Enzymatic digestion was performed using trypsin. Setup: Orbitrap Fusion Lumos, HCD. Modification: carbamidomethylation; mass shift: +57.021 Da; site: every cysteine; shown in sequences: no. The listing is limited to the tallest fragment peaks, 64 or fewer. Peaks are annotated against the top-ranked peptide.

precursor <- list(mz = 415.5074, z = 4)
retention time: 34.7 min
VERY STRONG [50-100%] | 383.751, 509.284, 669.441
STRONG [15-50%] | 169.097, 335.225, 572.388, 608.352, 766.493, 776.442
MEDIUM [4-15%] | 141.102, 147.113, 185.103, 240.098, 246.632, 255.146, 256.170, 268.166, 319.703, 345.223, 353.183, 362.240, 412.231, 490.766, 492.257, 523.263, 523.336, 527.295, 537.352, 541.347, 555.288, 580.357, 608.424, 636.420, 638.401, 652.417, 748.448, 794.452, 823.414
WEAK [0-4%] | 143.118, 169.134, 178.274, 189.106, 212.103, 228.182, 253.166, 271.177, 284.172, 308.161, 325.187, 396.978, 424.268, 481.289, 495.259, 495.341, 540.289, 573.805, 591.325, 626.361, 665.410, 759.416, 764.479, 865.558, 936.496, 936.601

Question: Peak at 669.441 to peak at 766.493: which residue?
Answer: Observed 97.052, residue mass 97.053, matched to proline (P).

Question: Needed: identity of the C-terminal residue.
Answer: Lysine, i.e. K.

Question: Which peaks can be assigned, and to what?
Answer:
m/z 147.113: y(1) +K
m/z 572.388: y(5)
m/z 669.441: y(6) +P
m/z 335.225: y(6)++
m/z 766.493: y(7) +P
m/z 383.751: y(7)++
m/z 256.170: y(7)+++
m/z 865.558: y(8) +V
m/z 936.601: y(9) +A
m/z 345.223: y(10)+++ +P
m/z 527.295: b(4)
m/z 626.361: b(5) +V
m/z 794.452: b(7) +PA
m/z 652.417: y(6)-NH3
m/z 240.098: b(2)-H2O
m/z 353.183: b(3)-H2O
m/z 509.284: b(4)-H2O
m/z 255.146: b(4)-H2O++
m/z 608.352: b(5)-H2O
m/z 776.442: b(7)-H2O
m/z 748.448: b(14)-NH3++
m/z 141.102: PA-CO internal
m/z 169.097: PA internal
m/z 268.166: VPA internal
m/z 424.268: RVPA internal
m/z 523.336: PGVRI internal

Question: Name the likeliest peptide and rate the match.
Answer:
1) EQLRVPAVPPGVRIK - 99%

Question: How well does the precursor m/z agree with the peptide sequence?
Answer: The calculated m/z comes out at 415.5071, for an error of +0.8 ppm.

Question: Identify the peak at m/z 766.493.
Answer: At m/z 766.493: y(7), corresponding to the last 7 residues (PPGVRIK), charge 1+.